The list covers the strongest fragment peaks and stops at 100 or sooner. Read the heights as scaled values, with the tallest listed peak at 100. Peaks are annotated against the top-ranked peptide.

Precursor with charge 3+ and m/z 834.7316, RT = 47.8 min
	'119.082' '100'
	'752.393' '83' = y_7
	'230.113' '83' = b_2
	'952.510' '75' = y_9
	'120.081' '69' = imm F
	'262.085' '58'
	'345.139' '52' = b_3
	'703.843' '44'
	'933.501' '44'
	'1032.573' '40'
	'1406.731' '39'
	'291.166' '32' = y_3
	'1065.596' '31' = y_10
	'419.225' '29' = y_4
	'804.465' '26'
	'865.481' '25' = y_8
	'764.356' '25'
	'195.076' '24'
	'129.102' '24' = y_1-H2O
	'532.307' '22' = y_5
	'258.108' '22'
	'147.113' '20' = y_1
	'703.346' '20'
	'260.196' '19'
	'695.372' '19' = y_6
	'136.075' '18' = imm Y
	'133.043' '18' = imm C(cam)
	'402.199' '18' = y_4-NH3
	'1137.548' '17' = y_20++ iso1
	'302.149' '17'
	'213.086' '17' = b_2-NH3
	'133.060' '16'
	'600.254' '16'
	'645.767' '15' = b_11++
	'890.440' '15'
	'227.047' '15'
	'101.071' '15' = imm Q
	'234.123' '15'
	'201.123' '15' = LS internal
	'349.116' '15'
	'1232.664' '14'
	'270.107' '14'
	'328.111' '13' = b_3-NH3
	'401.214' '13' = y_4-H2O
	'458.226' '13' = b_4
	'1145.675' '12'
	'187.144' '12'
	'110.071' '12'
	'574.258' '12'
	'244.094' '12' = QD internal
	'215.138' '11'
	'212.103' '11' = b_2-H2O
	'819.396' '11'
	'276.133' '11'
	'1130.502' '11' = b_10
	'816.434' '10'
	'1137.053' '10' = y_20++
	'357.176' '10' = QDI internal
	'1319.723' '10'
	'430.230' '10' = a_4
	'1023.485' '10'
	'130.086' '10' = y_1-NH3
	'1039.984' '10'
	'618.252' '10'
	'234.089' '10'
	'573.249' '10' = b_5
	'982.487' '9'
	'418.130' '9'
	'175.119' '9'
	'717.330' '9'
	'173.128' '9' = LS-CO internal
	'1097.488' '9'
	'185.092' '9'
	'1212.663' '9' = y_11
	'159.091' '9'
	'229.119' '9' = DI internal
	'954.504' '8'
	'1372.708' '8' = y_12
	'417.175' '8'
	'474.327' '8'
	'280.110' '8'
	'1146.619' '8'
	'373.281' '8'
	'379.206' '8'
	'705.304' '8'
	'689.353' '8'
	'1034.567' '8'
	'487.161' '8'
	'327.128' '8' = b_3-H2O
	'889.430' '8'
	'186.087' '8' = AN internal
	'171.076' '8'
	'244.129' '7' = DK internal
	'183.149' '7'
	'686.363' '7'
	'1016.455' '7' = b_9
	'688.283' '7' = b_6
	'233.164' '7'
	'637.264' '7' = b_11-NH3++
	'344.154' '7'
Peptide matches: {"TQDIDDKEANC(+57.02)FLSLGYIQGSK": "99%"}
Elemental formula: C107H168N28O39S
Mass error: -0.6 ppm
Explained intensity: 49%
Neutral mass: 2501.173 Da

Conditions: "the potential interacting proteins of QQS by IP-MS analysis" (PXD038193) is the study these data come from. The sample analysed here came from Arabidopsis thaliana. The sample: material: anthers; time: flower stage 12-15; genotype: wild type; extract: anti-FLAG immunoprecipitation. Enzymatic digestion was performed using trypsin. MS/MS on LTQ, fragmentation by HCD.